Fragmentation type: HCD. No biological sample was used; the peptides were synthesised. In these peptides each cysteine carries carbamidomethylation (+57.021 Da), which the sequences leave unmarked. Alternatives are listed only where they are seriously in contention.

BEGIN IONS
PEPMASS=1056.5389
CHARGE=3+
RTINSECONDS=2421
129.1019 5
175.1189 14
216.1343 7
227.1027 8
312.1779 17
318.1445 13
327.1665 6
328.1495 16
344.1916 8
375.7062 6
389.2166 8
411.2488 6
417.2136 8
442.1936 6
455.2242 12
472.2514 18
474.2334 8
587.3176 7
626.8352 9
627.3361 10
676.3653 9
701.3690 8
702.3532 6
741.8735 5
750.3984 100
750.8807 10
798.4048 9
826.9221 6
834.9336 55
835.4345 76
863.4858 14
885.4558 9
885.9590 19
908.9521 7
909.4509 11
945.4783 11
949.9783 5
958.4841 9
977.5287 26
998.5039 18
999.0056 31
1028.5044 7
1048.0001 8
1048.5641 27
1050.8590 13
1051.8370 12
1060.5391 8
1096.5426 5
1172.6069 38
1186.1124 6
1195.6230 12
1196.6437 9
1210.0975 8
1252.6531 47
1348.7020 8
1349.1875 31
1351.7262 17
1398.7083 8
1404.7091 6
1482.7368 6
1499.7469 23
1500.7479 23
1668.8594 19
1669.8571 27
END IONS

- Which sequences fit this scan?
  1. SKQQPTQFINPETPGYVGFANLPNQVHR, secure

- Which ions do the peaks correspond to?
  {"175.1189": "y1", "216.1343": "b2", "227.1027": "PE internal", "312.1779": "y2", "318.1445": "PGY internal", "327.1665": "b3-NH3", "328.1495": "PET internal", "344.1916": "b3", "375.7062": "y6++", "389.2166": "QFI internal", "411.2488": "y3", "417.2136": "PGYV internal", "442.1936": "NPET internal", "455.2242": "b4-NH3", "472.2514": "b4", "474.2334": "PTQF internal", "587.3176": "PTQFI internal", "626.8352": "y11++", "627.3361": "y11++ iso1", "676.3653": "y12++", "750.3984": "y6", "798.4048": "b7", "834.9336": "y15++", "835.4345": "y15++ iso1", "863.4858": "y7", "885.4558": "y16++", "908.9521": "b16++", "909.4509": "b16++ iso1", "945.4783": "b8", "949.9783": "y17++", "958.4841": "b17++", "977.5287": "y8", "998.5039": "y18++", "999.0056": "y18++ iso1", "1048.5641": "y9", "1050.8590": "parent-NH3+++", "1172.6069": "b10", "1195.6230": "y10", "1252.6531": "y11", "1351.7262": "y12", "1398.7083": "b12", "1482.7368": "b13-NH3", "1499.7469": "b13", "1500.7479": "b13 iso1", "1668.8594": "y15", "1669.8571": "y15 iso1"}

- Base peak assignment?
  The ion y6 accounts for m/z 750.3984: the last 6 residues (PNQVHR), charge 1+.

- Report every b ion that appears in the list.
  b2, b3, b4, b7, b8, b10, b12, b13, b16 and b17.

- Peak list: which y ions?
  y1, y2, y3, y6, y7, y8, y9, y10, y11, y12, y15, y16, y17 and y18.

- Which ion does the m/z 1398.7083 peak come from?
  The ion b12 gives the peak at m/z 1398.7083; it corresponds to the first 12 residues (SKQQPTQFINPE), charge 1+.